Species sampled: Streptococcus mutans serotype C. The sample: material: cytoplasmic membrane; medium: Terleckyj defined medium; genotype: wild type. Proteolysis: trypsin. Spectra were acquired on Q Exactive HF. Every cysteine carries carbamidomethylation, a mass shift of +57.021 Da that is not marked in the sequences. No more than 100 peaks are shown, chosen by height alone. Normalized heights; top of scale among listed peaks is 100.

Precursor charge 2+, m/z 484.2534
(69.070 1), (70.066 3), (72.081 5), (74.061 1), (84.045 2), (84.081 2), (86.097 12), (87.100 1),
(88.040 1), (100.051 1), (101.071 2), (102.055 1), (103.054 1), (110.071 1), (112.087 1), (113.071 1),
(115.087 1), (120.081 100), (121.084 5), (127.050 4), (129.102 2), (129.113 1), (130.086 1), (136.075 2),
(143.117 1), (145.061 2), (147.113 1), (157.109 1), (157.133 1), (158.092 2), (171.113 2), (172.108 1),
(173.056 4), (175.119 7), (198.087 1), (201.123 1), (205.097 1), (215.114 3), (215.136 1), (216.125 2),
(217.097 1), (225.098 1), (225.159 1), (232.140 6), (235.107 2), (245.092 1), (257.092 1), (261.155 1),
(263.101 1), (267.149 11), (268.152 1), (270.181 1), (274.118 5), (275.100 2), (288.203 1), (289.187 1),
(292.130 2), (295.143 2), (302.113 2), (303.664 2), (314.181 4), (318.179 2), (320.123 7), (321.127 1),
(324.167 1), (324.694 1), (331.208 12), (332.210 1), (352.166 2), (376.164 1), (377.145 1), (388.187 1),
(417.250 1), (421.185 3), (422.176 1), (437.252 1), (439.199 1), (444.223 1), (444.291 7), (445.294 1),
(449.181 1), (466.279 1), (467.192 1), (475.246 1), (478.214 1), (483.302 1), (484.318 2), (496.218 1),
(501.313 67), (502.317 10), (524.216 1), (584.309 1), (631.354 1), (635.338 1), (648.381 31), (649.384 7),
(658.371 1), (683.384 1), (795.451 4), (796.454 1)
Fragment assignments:
ion	m/z
y1 +R	175.12
y2 +G	232.14
y3 +V	331.21
y4 +I	444.29
y5 +G	501.31
y6 +F	648.38
y6++	324.69
y7 +F	795.45
b2 +GD	173.06
b3 +F	320.12
b4 +F	467.19
b5 +G	524.22
y1-H2O	157.11
y1-NH3	158.09
y2-NH3	215.11
y3-NH3	314.18
y6-NH3	631.35
b3-H2O	302.11
b4-H2O	449.18
a2	145.06
a3	292.13
a4	439.20
a5	496.22
precursor-H2O++	475.25
int. GI-CO	143.12
int. GI	171.11
int. FG	205.10
int. DF-CO	235.11
int. DF	263.10
int. FF-CO	267.15
int. GIV	270.18
int. FF	295.14
int. FGI	318.18
int. FFG	352.17
int. FGIV	417.25
imm(V)	72.08
imm(L/I)	86.10
imm(D)	88.04
imm(R-NH3)	112.09
imm(F)	120.08
imm(R)	129.11
imm(L/I) iso1	87.10
imm(F) iso1	121.08
int. FF-CO iso1	268.15
b3 iso1	321.13
y3 iso1	332.21
y4 iso1	445.29
y5 iso1	502.32
y6 iso1	649.38
y7 iso1	796.45
Candidates: {"GDFFGIVGR": "almost certain, 99%"}
Precursor mass error: -0.1 ppm | Matched intensity: 87% | Bonds covered: 7 of 8 | From protein: ABC transporter ATP-binding protein (rgpDc, O82876)